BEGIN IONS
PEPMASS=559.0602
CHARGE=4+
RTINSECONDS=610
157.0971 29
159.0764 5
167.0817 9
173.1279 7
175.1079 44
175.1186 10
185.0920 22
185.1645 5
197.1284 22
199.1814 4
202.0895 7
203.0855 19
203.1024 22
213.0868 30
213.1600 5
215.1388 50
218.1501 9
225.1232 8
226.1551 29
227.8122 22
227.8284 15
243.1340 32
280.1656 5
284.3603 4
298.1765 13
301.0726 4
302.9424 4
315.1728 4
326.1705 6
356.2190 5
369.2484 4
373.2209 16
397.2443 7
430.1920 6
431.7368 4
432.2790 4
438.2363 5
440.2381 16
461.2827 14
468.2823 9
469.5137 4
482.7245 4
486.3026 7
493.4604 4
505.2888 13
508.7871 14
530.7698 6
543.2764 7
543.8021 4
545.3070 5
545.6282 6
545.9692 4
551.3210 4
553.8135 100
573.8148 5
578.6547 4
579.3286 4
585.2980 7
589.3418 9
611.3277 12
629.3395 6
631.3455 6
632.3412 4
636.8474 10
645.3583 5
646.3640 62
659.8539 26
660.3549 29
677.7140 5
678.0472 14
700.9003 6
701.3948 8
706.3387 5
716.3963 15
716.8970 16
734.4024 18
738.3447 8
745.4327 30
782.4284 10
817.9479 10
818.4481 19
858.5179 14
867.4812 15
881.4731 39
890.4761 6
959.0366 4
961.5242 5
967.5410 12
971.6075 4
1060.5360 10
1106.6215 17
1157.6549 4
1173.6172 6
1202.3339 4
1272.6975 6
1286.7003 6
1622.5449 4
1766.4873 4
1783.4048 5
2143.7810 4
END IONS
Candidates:
1. TTPSIVAYKDGEILVGQSAKR, confident, 99%
Formula: C98H165N27O32
Calculated monoisotopic mass: 2232.2114 Da
Matched intensity: 35%
Neutral mass: 2232.212 Da
Stretches of unproven order: S4-I5, G11-E12, S18-K20
Matched peaks: 175.1079 = a2; 175.1186 = y1; 185.0920 = b2-H2O; 203.1024 = b2; 280.1656 = internal PSI-H2O; 298.1765 = internal PSI; 315.1728 = y6-NH3++; 373.2209 = y7++; 397.2443 = internal PSIV; 430.1920 = internal KDGE; 461.2827 = y4; 468.2823 = internal PSIVA; 486.3026 = y9++; 545.6282 = y15+++; 578.6547 = y16+++; 579.3286 = y11++; 589.3418 = y5; 629.3395 = y6-NH3; 631.3455 = internal PSIVAY; 636.8474 = y12++; 645.3583 = y18+++; 646.3640 = y6; 677.7140 = y19+++; 700.9003 = y13++; 745.4327 = y7; 782.4284 = y14++; 817.9479 = y15++; 818.4481 = y15++ M+1; 858.5179 = y8; 867.4812 = y16++; 959.0366 = y18-NH3++; 961.5242 = b9; 967.5410 = y18++; 971.6075 = y9; 1157.6549 = y11; 1272.6975 = y12
Likely also present: EILPDPKFSSQTIAK [z=3] - 218.1501 = y2; 243.1340 = b2; 356.2190 = b3; 432.2790 = y4; 734.4024 = y7; 881.4731 = y8; 1106.6215 = y10

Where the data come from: Protease: trypsin. MS/MS acquired on Orbitrap Exploris 240.